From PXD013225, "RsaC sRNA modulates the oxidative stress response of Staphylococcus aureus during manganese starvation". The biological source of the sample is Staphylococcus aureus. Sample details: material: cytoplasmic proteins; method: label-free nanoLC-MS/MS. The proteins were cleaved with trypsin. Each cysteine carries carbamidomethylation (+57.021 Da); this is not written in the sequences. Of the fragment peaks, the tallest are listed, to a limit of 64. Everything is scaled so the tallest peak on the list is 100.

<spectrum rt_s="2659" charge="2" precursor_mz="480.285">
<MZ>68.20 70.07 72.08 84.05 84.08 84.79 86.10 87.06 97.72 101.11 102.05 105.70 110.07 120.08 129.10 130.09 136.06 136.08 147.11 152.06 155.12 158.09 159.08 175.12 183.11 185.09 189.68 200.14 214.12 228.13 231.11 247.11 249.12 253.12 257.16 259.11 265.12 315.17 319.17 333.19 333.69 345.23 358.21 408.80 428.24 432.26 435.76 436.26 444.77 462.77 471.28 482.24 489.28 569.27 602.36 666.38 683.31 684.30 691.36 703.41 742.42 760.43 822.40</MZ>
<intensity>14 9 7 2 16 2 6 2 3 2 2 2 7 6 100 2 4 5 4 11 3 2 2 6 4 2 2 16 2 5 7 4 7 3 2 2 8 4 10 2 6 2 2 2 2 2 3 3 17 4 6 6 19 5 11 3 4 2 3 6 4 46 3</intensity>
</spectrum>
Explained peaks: y1+ +R at 175.12 | y3+ +GL at 345.23 | y4+ +S at 432.26 | y5+ +G at 489.28 | y6+ +I at 602.36 | y7+ +T at 703.41 | y8+ +G at 760.43 | y9++ +K at 444.77 | b2+ +AK at 200.14 | b3+ +G at 257.16 | b4+ +T at 358.21 | y1-NH3+ at 158.09 | y8-H2O+ at 742.42 | y9-H2O++ at 435.76 | y9-NH3++ at 436.26 | b2-NH3+ at 183.11 | precursor-H2O++ at 471.28 | int(IGSG) at 315.17 | Imm-K-NH3 at 84.08 | Imm-L/I at 86.10 | Imm-K at 101.11
Likeliest peptide: AKGTIGSGLR (99%)
Chemical formula: C40H74N14O13; Calculated mass: 958.5560 Da; Explained intensity: 39%; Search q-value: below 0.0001; From protein: Uncharacterized leukocidin-like protein 1 (SAV2004, Q99SN8); Precursor neutral mass: 958.555 Da